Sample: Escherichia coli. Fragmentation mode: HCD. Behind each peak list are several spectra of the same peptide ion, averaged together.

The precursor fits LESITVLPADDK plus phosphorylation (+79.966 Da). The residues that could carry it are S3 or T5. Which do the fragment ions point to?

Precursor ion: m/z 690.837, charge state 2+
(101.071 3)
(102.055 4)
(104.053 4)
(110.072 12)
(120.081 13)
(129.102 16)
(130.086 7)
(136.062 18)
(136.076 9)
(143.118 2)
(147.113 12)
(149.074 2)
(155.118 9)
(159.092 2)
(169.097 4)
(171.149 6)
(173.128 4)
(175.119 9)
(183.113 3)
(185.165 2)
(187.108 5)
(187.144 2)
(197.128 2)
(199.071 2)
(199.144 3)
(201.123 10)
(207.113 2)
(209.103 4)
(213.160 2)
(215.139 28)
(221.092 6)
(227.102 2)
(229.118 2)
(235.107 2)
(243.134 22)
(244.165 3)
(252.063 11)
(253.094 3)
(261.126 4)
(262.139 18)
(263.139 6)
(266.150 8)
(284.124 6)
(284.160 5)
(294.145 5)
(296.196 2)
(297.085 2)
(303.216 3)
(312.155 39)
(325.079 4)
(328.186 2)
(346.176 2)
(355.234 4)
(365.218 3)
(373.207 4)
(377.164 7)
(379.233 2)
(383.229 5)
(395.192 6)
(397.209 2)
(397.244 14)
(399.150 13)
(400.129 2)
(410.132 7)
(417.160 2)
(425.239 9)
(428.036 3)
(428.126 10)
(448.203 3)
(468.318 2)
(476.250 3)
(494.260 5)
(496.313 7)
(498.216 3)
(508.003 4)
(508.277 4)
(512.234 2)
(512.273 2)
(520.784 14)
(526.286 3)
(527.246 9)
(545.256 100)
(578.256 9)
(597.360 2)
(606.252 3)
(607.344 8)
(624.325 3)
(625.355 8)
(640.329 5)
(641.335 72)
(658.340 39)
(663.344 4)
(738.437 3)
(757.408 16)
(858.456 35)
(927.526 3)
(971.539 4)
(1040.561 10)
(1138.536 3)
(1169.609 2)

site: S3 | peptide: LES[Phospho]ITVLPADDK. The signal assigned to b3 at 410.132, y8 at 858.456 and y9 at 971.539 is compatible with S3 and not with T5.

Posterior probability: 0.99
Ions assigned:
ion	m/z
y1	147.113
y2	262.139
y3	377.164
y4	448.203
y5	545.256
y6	658.340
y7	757.408
y8	858.456
y9	971.539
y10	1138.536
b2	243.134
b3	410.132
y1-18	129.102
y1-17	130.086
y5-18	527.246
y6-18	640.329
y10-98	1040.561
y10-98^2+	520.784
y11-98	1169.609
b3-98	312.155
b4-98	425.239
b5-98	526.286
b5-18	606.252
b6-98	625.355
b7-98	738.437
a2	215.139
internal-PA	169.097
internal-TV-28	173.128
internal-TV-18	183.113
internal-VL-28	185.165
internal-TV	201.123
internal-VL	213.160
internal-PAD	284.124
internal-LPAD	397.209
internal-PADD	399.150
Imm-E	102.055
y2 iso1	263.139